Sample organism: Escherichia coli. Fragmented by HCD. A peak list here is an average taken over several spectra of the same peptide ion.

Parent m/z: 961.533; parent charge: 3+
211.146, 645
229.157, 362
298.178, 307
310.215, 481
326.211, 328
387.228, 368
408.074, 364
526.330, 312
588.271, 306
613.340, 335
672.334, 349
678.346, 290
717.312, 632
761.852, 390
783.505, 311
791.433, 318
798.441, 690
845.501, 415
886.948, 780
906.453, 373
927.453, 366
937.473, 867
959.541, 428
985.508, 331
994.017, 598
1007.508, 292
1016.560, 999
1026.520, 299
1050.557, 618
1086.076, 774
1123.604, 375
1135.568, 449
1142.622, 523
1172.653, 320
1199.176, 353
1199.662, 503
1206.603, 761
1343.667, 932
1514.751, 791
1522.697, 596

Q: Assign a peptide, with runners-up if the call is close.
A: TTLAVLIALLTGATTVHAQTDISSIESR 99%

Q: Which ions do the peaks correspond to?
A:
y12: 1343.667
y18^2: 937.473
y17^2: 886.948
y21^2: 1086.076
y11: 1206.603
y20^2: 1050.557
y19^2: 994.017
y22^2: 1142.622
y10: 1135.568
y8: 906.453
b4: 387.228
y12^2: 672.334
y19-NH3^2: 985.508
y7: 791.433
b8: 783.505
b3-H2O: 298.178
y9: 1007.508
y6: 678.346

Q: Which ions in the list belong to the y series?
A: y6, y7, y8, y9, y10, y11, y12, y17, y18, y19, y20, y21 and y22.